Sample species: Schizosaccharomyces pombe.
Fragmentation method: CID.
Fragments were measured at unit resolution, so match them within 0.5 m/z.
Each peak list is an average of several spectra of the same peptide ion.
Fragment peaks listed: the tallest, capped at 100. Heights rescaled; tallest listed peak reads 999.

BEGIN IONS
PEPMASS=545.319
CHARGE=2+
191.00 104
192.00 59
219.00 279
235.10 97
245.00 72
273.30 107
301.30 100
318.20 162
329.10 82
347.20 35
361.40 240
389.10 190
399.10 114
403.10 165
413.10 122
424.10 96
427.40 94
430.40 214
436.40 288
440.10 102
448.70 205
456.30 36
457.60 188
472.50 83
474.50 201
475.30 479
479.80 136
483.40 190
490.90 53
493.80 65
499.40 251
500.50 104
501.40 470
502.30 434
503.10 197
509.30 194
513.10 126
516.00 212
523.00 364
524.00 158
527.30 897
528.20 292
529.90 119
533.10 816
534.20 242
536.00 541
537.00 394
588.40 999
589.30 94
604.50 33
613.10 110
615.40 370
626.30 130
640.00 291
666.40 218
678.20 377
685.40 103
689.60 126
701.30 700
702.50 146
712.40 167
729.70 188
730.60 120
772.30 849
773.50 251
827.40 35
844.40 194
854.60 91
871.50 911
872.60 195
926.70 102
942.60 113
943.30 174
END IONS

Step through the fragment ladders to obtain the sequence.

The precursor appears at m/z 545.319 with charge 2+; its neutral mass is 1088.623 Da.

Beginning at water plus a proton (19.018), read the y ions from the C-terminus:
y(n) 475.30: +456.28 = an unread stretch
y(n) 588.40: +113.10 = L/I
y(n) 701.30: +112.90 = L/I
y(n) 772.30: +71.00 = A
y(n) 871.50: +99.20 = V
y(n) 942.60: +71.10 = A
What remains between the final y ion and the whole peptide (MH+)? 147.03 = F

We read the b series from the N-terminus, starting from a proton (1.007):
b2 219.00: +217.99 = a gap (could be A + F, or A + M(+15.99), or C + D, or M + S, in either order)
b3 318.20: +99.20 = V
b4 389.10: +70.90 = A
b6 615.40: +226.30 = a gap (could be E + P, or L/I + L/I, in either order)
b8 844.40: +229.00 = a gap (could be D + N, or K/Q + T, in either order)
What remains between the final b ion and the whole peptide (MH+, less water)? 227.22 = a gap (could be A + R, or K/Q + V, or L/I + N, in either order)

These steps get as far as FAVALL[229.00][227.22], leaving the gaps open. L is written for L/I.

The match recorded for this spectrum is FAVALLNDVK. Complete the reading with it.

ND weighs 229.070, for the gap of 229.00.
VK weighs 227.163, for the gap of 227.22.
Whole peptide: calculated 1088.623 Da, measured 1088.623.

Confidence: 0.99
Fragment ions:
475.30,y(4)
588.40,y(5)
701.30,y(6)
772.30,y(7)
871.50,y(8)
436.40,y(8)²⁺
942.60,y(9)
219.00,b(2)
318.20,b(3)
389.10,b(4)
615.40,b(6)
844.40,b(8)
712.40,b(7)-NH3
827.40,b(8)-NH3
191.00,a(2)
361.40,y(3) or a(4)
536.00,parent-H2O²⁺
589.30,y(5) isotope
872.60,y(8) isotope